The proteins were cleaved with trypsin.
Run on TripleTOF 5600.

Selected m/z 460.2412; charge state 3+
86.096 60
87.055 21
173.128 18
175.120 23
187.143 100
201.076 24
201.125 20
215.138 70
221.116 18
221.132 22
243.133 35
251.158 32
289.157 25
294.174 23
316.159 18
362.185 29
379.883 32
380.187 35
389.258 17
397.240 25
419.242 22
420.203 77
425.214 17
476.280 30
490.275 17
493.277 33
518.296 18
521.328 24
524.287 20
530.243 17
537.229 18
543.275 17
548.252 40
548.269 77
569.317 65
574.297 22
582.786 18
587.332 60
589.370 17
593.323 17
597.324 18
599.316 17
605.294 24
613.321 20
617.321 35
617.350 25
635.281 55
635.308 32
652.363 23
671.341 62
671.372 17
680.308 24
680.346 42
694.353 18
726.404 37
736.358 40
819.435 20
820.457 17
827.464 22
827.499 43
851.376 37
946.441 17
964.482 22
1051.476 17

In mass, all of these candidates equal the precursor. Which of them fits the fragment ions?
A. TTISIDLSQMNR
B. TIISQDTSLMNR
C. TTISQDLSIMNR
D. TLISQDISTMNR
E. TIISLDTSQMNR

Best fit: E
Matches (b and y ions) = 5 for A, 6 for B, 3 for C, 6 for D and 9 for E.

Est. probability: 0.90
Identified fragments:
86.096: imm L/I
87.055: imm N
175.120: y1
187.143: a2
215.138: b2
289.157: y2
397.240: b4-H2O
420.203: y3
548.269: y4
582.786: y10++
635.281: y5
726.404: b7-H2O
851.376: y7
946.441: y8-H2O
1051.476: y9